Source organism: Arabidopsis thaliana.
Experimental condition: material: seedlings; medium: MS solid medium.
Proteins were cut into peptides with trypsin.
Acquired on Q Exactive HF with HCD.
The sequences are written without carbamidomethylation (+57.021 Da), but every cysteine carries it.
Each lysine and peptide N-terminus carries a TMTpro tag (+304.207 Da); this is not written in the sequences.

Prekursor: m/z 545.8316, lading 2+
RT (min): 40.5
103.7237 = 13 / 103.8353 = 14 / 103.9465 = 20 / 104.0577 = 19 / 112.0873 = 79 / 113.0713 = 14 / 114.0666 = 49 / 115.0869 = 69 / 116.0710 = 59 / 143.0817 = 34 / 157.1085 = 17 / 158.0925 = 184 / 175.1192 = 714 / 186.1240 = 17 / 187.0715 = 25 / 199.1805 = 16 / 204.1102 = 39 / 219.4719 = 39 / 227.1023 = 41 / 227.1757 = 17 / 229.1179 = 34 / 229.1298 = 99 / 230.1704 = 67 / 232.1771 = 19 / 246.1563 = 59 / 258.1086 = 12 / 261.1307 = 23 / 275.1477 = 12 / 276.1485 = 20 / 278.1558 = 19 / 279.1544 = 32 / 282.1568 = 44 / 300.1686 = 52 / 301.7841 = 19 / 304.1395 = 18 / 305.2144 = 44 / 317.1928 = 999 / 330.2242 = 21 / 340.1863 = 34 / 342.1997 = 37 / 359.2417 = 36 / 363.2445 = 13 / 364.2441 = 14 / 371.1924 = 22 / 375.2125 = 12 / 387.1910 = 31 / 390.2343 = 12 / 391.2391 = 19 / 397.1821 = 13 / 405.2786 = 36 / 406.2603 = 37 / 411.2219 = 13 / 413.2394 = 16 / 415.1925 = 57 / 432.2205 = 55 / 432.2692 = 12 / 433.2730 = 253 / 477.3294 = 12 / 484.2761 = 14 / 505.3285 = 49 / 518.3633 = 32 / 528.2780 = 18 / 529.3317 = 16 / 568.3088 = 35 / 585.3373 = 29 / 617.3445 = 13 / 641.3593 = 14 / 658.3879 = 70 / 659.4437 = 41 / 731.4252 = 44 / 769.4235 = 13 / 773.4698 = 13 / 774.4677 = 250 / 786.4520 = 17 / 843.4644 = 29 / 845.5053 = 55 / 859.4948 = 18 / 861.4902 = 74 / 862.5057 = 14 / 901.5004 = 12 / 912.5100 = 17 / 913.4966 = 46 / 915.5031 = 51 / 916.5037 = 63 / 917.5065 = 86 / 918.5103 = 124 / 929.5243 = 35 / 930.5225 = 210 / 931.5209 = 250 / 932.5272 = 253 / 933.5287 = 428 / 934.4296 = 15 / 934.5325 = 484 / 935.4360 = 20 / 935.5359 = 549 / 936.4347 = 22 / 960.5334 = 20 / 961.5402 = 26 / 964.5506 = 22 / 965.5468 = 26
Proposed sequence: QILDAAR
Confidence in the match: 0.90
PTMs: only the fixed ones
Molecular formula: C41[13C]7H84N12[15N]2O14
Calculated monoisotopic mass: 1089.6467 Da
Mass error: +1.8 ppm
Matched intensity: 46%
Protein: Small ribosomal subunit protein uS10c (RPS10, Q9LK61)
Organism: Arabidopsis thaliana
Labelled peaks: 112.0873 = imm R-NH3, 115.0869 = internal AA-CO, 143.0817 = internal AA, 157.1085 = y1-H2O, 158.0925 = y1-NH3, 175.1192 = y1, 187.0715 = internal DA, 199.1805 = internal IL-CO, 227.1757 = internal IL, 229.1179 = internal LD, 229.1298 = y2-NH3, 246.1563 = y2, 258.1086 = internal DAA, 300.1686 = y3-NH3, 305.2144 = tag ion, 317.1928 = y3, 342.1997 = internal ILD, 371.1924 = internal LDAA, 405.2786 = a1, 413.2394 = internal ILDA, 415.1925 = y4-NH3, 432.2205 = y4, 433.2730 = b1, 518.3633 = a2, 528.2780 = y5-NH3, 529.3317 = b2-NH3, 641.3593 = y6-NH3, 658.3879 = y6, 659.4437 = b3, 774.4677 = b4, 845.5053 = b5